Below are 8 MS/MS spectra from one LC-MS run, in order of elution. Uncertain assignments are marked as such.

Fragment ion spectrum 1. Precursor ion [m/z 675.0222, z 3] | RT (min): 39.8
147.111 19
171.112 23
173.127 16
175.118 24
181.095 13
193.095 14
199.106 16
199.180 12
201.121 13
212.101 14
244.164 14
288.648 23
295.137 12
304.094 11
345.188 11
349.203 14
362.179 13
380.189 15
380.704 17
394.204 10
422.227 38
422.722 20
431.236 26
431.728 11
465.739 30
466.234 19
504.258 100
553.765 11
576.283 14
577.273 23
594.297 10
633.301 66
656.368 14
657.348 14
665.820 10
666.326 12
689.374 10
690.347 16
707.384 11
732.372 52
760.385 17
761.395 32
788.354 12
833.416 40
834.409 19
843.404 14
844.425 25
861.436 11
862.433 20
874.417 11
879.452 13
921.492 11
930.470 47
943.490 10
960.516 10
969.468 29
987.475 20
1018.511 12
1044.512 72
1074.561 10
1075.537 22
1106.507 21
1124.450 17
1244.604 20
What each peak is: y1+ 175.12; y4+ 504.26; y5+ 633.30; y6+ 732.37; y7+ 833.42; y8+ 930.47; y8++ 465.74; y10+ 1044.51; b6+ 594.30; b7+ 707.38; b6-H2O+ 576.28; b6-NH3+ 577.27; b6-H2O++ 288.65; b7-H2O+ 689.37; b7-H2O++ 345.19; b8-NH3+ 761.40; b8-H2O++ 380.70; b9-NH3+ 862.43; b9-H2O++ 431.24; b9-NH3++ 431.73; b10-H2O+ 960.52; b12-H2O+ 1074.56; internal PT-CO 171.11; internal TV-CO 173.13; internal PT-H2O 181.10; internal PT 199.11; internal TV 201.12; internal GGP 212.10
Likeliest peptide: QGATVHIATVGGPTVEPTMR via the M+1 peak
Probability: 99%
Cleavages seen: 9 of 19
Order not fixed by the main ion series: Q1-H6, A8-V10, P17-M19

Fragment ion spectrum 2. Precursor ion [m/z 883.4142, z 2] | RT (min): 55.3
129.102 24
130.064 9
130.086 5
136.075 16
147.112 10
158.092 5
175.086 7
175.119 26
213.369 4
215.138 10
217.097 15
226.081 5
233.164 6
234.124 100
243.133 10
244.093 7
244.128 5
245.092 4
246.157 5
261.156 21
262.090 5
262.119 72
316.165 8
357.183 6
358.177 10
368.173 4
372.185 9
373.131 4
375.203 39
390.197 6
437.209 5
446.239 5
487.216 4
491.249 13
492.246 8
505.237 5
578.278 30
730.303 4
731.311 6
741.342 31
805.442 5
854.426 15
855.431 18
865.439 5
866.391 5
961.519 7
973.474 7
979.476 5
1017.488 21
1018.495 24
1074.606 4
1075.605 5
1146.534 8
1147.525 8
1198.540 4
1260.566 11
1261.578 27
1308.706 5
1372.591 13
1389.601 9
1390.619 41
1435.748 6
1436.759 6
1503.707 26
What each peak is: y1+ 147.11; y2+ 261.16; y3+ 390.20; y4+ 491.25; y5+ 578.28; y6+ 741.34; y7+ 854.43; y8+ 1017.49; y9+ 1146.53; y10+ 1260.57; y11+ 1389.60; b2+ 262.12; b3+ 375.20; y1-H2O+ 129.10; y1-NH3+ 130.09; y2-NH3+ 244.13; y3-H2O+ 372.19; y11-NH3+ 1372.59; b2-NH3+ 245.09; b3-NH3+ 358.18; b4-NH3+ 487.22; b6-NH3+ 730.30; a2+ 234.12; internal IE-CO 215.14; internal EN-H2O 226.08; internal IE 243.13; internal EN 244.09; immonium Y 136.08; b6-NH3+ isotope 731.31; y7+ isotope 855.43; y8+ isotope 1018.50; y10+ isotope 1261.58
Likeliest peptide: NFIENEYLYSTENK via the M+2 peak
Probability: 90%
Also possible: NFIEN(+0.98)EYLYSTENK via the M+1 peak 10%
Cleavages seen: 12 of 13
Order not fixed by the main ion series: N1-F2

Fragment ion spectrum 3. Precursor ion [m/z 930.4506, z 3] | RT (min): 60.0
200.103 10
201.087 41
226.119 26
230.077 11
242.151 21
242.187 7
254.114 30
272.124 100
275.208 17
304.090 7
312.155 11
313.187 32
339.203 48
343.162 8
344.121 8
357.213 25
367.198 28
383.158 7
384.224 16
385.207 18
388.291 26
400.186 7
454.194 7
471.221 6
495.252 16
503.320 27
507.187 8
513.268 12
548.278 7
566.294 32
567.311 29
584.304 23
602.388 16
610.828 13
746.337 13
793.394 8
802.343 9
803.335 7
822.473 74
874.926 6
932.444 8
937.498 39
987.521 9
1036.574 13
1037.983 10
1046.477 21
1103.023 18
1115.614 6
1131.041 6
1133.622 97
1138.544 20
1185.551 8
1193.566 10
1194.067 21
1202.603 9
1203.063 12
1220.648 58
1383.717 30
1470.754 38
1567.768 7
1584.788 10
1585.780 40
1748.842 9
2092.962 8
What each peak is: y2+ 275.21; y3+ 388.29; y4+ 503.32; y5+ 602.39; y7+ 822.47; y8+ 937.50; y9+ 1036.57; y10+ 1133.62; y10++ 567.31; y11+ 1220.65; y11++ 610.83; y12+ 1383.72; y13+ 1470.75; y14+ 1585.78; y14++ 793.39; y15+ 1748.84; y15++ 874.93; y18++ 1046.48; y19++ 1103.02; y20++ 1138.54; b2+ 201.09; b3+ 272.12; b4+ 385.21; b5+ 513.27; b6+ 584.30; y10-H2O+ 1115.61; y14-H2O+ 1567.77; y21-H2O++ 1193.57; y21-NH3++ 1194.07; b3-H2O+ 254.11; b4-H2O+ 367.20; b5-H2O+ 495.25; b6-H2O+ 566.29; b11-H2O+ 1185.55; a4+ 357.21; internal QA 200.10; internal ND 230.08; internal IQ 242.15; internal LK 242.19; internal PVD 312.16; internal AIQ 313.19; internal IND 343.16; internal NDN 344.12; internal AAIQ 384.22; internal NDNY 507.19
Likeliest peptide: EAAIQAINDNYN(+0.98)SYSPVDGYVDLKK via the M+1 peak
Probability: 90%
Cleavages seen: 19 of 24
Order not fixed by the main ion series: E1-A2, N8-N10, G19-Y20

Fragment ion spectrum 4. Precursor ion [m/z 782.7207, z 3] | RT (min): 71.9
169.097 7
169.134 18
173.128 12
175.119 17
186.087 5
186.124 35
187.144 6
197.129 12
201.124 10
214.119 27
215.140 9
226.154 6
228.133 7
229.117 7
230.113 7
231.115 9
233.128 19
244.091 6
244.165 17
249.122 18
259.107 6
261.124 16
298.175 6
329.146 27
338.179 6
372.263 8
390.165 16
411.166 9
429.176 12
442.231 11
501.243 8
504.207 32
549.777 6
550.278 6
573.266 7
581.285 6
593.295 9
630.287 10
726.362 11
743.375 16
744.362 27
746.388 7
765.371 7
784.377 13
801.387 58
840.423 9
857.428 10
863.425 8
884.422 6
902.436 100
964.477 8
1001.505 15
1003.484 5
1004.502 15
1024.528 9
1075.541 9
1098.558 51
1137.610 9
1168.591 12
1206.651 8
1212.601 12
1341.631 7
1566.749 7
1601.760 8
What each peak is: y1+ 175.12; y2+ 338.18; y3+ 501.24; y6+ 744.36; y7+ 801.39; y8+ 902.44; y9+ 1001.51; y10+ 1098.56; y10++ 549.78; y11+ 1212.60; y12+ 1341.63; y14+ 1601.76; b2+ 214.12; b3+ 329.15; b4+ 442.23; b5+ 573.27; b6+ 630.29; b7+ 743.38; b8+ 840.42; b9+ 1003.48; y7-NH3+ 784.38; y8-H2O+ 884.42; b7-NH3+ 726.36; a2+ 186.12; internal PV-CO 169.13; internal VT-CO 173.13; internal PV 197.13; internal VT 201.12; internal DL 229.12; internal PY-CO 233.13; internal EN 244.09; internal PY 261.12; internal PVT 298.18; internal PYE 390.17; internal PYEN 504.21; y10++ isotope 550.28
Likeliest peptide: NVDLMGLPYENPVTGGSVYYR via the M+2 peak
Probability: 99%
Cleavages seen: 17 of 20
Order not fixed by the main ion series: N1-V2, G16-V18

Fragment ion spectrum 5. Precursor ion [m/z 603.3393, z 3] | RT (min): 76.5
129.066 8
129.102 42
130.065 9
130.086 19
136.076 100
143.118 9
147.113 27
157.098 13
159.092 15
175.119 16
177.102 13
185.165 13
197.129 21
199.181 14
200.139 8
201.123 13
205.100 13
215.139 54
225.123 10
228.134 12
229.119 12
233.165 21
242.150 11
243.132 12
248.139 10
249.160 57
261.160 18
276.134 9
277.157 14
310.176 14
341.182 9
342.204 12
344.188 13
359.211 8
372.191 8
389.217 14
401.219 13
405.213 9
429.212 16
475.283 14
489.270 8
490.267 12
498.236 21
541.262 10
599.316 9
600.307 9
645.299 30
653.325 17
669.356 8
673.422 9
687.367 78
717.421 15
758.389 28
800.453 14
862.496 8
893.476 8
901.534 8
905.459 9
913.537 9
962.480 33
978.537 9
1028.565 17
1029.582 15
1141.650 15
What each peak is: y1+ 147.11; y4+ 475.28; y6+ 687.37; y6++ 344.19; y7+ 800.45; y8+ 913.54; y9+ 1028.57; y10+ 1141.65; b2+ 277.16; b3+ 405.21; b7+ 893.48; y1-H2O+ 129.10; y1-NH3+ 130.09; y6-H2O+ 669.36; a2+ 249.16; internal PDK 341.18; internal IID 342.20; internal LQF 389.22; internal FIID 489.27; internal PDKAE 541.26; immonium Y 136.08
Likeliest peptide: YLQFIIDLIPDKAEK via the M+2 peak
Probability: 99%
Cleavages seen: 9 of 14
Order not fixed by the main ion series: Y1-L2, F4-I5, P10-D11, K12-E14

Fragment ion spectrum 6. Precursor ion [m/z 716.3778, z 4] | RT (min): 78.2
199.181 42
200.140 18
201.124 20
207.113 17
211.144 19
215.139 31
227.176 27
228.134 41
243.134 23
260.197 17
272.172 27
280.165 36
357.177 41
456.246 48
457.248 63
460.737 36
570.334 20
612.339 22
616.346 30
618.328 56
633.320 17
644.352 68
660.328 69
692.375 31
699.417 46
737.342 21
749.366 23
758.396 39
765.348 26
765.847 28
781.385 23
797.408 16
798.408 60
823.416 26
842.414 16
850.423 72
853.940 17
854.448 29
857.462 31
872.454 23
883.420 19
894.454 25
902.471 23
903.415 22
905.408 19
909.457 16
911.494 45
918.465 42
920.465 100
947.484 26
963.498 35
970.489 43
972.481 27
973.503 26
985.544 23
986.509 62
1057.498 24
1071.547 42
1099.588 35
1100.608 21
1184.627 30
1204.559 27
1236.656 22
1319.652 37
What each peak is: y2+ 272.17; y5+ 644.35; y6+ 758.40; y7+ 857.46; y8+ 986.51; y9+ 1099.59; y10+ 1236.66; y13++ 797.41; y14++ 853.94; y15++ 918.47; b8+ 798.41; b9+ 911.49; b9++ 456.25; y15-H2O++ 909.46; b8-NH3+ 781.39; b9-NH3+ 894.45; b16-NH3++ 872.45; y14++ isotope 854.45
Likeliest peptide: NADKVVGNIIELDLEHIEVNPFQPR via the M+3 peak
Probability: 99%
Cleavages seen: 12 of 24
Order not fixed by the main ion series: N1-N8, D13-E15, P21-Q23, P24-R25

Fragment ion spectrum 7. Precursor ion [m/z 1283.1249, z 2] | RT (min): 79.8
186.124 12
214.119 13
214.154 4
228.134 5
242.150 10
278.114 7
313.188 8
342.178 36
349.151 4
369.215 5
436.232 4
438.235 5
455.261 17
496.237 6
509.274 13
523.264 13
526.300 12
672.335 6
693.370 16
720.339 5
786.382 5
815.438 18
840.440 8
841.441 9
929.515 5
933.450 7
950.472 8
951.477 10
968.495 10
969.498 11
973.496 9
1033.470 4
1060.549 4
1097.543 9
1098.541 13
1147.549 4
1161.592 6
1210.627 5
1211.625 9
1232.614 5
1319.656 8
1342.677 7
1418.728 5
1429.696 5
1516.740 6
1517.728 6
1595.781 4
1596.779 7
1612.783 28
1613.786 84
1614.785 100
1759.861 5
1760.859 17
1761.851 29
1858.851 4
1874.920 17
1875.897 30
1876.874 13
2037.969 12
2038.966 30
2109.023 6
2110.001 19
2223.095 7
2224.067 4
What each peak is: y3+ 436.23; y4+ 523.26; y6+ 693.37; y7+ 840.44; y8+ 968.50; y9+ 1097.54; y10+ 1210.63; y14+ 1612.78; y15+ 1759.86; b2+ 214.12; b3+ 342.18; b4+ 455.26; b5+ 526.30; b8+ 950.47; y8-NH3+ 951.48; b4-NH3+ 438.24; b5-NH3+ 509.27; b6-NH3+ 672.34; b7-NH3+ 786.38; b8-NH3+ 933.45; b19-H2O+ 2109.02; b19-NH3+ 2110.00; b20-NH3+ 2224.07; a2+ 186.12; internal QLA 313.19; internal AYN 349.15; y7+ isotope 841.44; y8+ isotope 969.50; y9+ isotope 1098.54; y10+ isotope 1211.63; y14+ isotope 1613.79; y14+ 2nd isotope 1614.79; y15+ isotope 1760.86; y15+ 2nd isotope 1761.85
Likeliest peptide: NVQLAYNFPSSMIEQFGLSNFR via the M+3 peak
Probability: 80%
Also possible: NVQLAYNFPSSMIEQ(+0.98)FGLSNFR via the M+2 peak 10%; NVQLAYN(+0.98)FPSSMIEQFGLSNFR via the M+2 peak 5%

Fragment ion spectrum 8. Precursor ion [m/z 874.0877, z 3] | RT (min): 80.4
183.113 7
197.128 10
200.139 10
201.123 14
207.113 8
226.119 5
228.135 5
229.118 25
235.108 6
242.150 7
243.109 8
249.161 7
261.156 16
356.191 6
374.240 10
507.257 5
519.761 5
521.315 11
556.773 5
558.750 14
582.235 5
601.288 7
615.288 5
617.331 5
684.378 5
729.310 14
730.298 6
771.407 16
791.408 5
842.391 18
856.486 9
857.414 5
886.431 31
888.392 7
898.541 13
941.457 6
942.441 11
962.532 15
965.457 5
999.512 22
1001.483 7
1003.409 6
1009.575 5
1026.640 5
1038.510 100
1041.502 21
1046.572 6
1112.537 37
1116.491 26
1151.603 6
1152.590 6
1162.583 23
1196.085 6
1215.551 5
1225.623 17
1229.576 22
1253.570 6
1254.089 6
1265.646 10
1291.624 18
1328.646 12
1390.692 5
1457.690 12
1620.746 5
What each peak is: y2+ 261.16; y3+ 374.24; y4+ 521.32; y5+ 684.38; y6+ 771.41; y7+ 886.43; y8+ 999.51; y9+ 1162.58; y10+ 1291.62; y11+ 1390.69; y20++ 1196.09; b2+ 229.12; b10+ 1116.49; b10++ 558.75; b11+ 1229.58; b11++ 615.29; b12+ 1328.65; b13+ 1457.69; b14+ 1620.75; a2+ 201.12; internal LN-CO 200.14; internal LN 228.14; internal NQ 243.11
Likeliest peptide: IDASNQDRTDLVEYIDSYFLNK via the M+1 peak
Probability: 99%
Cleavages seen: 12 of 21
Order not fixed by the main ion series: I1-D2, A3-D10, N21-K22

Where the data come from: Sample source (organism): Maribacter sp. MAR_2009_72. Conditions of this sample: strain: MAR_2009_72 (DSM 29384); material: cells; medium: HaHa_100V with 0.3 g/L casamino acids; treatment: galactose; dose: 2 g/L; time: harvest at OD600 0.25. Peptides were generated by digestion with trypsin. The peptide ions were fragmented by HCD; the mass spectrometer was Q Exactive HF.